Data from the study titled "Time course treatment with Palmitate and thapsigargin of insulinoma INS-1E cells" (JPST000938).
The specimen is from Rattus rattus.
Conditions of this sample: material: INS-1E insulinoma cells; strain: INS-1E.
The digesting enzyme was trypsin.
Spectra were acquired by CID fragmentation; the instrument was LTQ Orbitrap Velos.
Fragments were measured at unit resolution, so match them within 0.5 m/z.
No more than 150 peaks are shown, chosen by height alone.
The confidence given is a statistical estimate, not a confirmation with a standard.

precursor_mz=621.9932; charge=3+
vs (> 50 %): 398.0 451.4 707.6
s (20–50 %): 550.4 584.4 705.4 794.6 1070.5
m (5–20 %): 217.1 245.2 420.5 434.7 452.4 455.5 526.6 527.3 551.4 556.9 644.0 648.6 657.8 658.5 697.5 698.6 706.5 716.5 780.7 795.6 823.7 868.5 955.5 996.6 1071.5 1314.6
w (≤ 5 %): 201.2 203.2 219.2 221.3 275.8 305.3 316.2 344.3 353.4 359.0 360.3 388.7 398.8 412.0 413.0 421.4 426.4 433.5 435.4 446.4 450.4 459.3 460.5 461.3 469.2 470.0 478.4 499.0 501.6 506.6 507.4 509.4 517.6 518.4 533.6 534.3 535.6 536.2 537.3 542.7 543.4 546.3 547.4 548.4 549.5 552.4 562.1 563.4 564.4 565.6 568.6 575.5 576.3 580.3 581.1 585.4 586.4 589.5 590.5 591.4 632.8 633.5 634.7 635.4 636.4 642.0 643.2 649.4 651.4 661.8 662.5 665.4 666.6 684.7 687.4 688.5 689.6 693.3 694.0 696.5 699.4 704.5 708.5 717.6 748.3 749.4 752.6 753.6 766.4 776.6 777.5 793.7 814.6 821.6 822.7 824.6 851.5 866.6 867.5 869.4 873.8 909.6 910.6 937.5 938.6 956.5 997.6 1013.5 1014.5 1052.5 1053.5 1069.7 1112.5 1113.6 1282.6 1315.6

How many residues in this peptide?
Number of residues: 11.

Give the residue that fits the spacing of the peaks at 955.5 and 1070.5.
Observed difference: 115.0. Matching residue: aspartate (D). Residue mass: 115.0.

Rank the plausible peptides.
[+304.2054]-DNNGYSDPFVK[+304.2054] (very strong)

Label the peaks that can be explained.
y1 (451.4), y2 (550.4), y3 (697.5), y4 (794.6), y4++ (398.0), y5 (909.6), y5++ (455.5), y6 (996.6), y6++ (499.0), b2 (534.3), b4 (705.4), b5 (868.5), b5++ (434.7), b6 (955.5), b6++ (478.4), b7 (1070.5), b8++ (584.4), b9 (1314.6), b9++ (657.8), b10++ (707.6), b10-H2O++ (698.6), y1 M+1 (452.4), y2 M+1 (551.4), b4 M+1 (706.5), y4 M+1 (795.6), b5 M+1 (869.4), y5 M+1 (910.6), b6 M+1 (956.5), y6 M+1 (997.6), b7 M+1 (1071.5), b9 M+1 (1315.6)

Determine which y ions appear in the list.
y1, y2, y3, y4, y5 and y6.

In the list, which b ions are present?
b2, b4, b5, b6, b7, b8, b9 and b10.

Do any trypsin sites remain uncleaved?
Count: 0.

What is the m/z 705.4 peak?
The signal at m/z 705.4 corresponds to b4, namely the first 4 residues (DNNG), charge 1+.